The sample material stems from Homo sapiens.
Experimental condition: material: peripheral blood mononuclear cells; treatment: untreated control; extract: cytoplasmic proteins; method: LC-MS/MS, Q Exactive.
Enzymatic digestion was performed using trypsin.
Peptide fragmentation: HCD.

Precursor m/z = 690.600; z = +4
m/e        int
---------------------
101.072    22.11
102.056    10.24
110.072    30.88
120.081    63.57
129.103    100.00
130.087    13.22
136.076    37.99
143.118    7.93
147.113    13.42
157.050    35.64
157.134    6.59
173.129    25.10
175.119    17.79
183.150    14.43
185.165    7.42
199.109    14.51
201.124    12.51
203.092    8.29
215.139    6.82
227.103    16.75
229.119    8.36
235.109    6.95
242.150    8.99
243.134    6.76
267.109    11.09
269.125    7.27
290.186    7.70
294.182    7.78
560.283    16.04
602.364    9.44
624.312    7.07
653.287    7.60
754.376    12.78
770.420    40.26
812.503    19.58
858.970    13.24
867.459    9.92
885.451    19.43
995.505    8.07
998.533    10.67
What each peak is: y1 +K 147.113; y2 +F 294.182; y4 +HE 560.283; y6 +PI 770.420; y7 +D 885.451; y8 +I 998.533; b6 754.376; b7 +L 867.459; y1-18 129.103; y1-17 130.087; int(SL-28) 173.129; int(PE-28) 199.109; int(SL) 201.124; int(PE) 227.103; int(LD) 229.119; int(FS) 235.109; int(LQ) 242.150; int(HE) 267.109; int(PIHEF) 624.312; Imm-Q 101.072; Imm-E 102.056; Imm-H 110.072; Imm-F 120.081; Imm-Y 136.076
Sequence: YKLDFSLQPETGPGN[Deamidated]LIDPIHEFK
Probability correct: 55%
Runners-up: YKLDFSLQPETGPGNLIDPIHEFK selected as M+1 (prob. 20%); YKLDFSLQ[Deamidated]PETGPGNLIDPIHEFK (prob. 15%)
Protein match: Sterile alpha motif domain-containing protein 9 (SAMD9, Q5K651)
Taxon: Homo sapiens